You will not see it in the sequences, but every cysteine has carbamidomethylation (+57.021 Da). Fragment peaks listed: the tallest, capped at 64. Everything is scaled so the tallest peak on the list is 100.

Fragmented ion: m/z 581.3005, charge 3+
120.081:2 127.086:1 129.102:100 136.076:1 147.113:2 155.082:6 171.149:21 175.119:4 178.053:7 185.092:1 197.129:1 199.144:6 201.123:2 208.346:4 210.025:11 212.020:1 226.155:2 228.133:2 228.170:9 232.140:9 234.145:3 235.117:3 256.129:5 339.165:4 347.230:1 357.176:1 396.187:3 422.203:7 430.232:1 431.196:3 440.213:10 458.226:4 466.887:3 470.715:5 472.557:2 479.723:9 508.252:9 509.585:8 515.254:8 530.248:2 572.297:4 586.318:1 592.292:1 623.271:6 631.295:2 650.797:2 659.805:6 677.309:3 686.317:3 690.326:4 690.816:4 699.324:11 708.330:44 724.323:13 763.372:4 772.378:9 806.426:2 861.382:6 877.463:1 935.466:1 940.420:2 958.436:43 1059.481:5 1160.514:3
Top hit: VVKPGTTTPHTDFEGR
Conf.: secure
Mods: none
Formula: C76H120N22O25
Error: +0.1 ppm
Backbone bonds with an ion: 12 of 15
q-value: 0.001
Protein: Elongation factor Tu (tuf, A0A9R0NR97)
Precursor neutral mass: 1740.880 Da
Residues the ladder does not order: F13-E14
Annotated peaks: y13++ 708.330; y8 958.436; a2 171.149; y6 724.323; y13-H2O++ 699.324; y4 508.252; y2 232.140; y14++ 772.378; VK internal 228.170; y8++ 479.723; y14+++ 515.254; y12++ 659.805; b2 199.144; y7 861.382; PG internal 155.082; y5 623.271; y8-H2O++ 470.715; y9 1059.481; PGT internal 256.129; y1 175.119; PGTTT internal 458.226; y14-H2O++ 763.372; PH internal 235.117; y7++ 431.196; y13+++ 472.557; y11++ 631.295; F immonium 120.081; KP internal 226.155; y8-H2O 940.420; y12-H2O++ 650.797; y9++ 530.248; PGTT internal 357.176; PG-CO internal 127.086

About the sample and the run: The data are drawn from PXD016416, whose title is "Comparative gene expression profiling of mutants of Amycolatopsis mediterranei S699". Sample from Amycolatopsis mediterranei S699. The sample: material: cells. Digestion of the proteins employed trypsin. Instrument for these spectra: Q Exactive.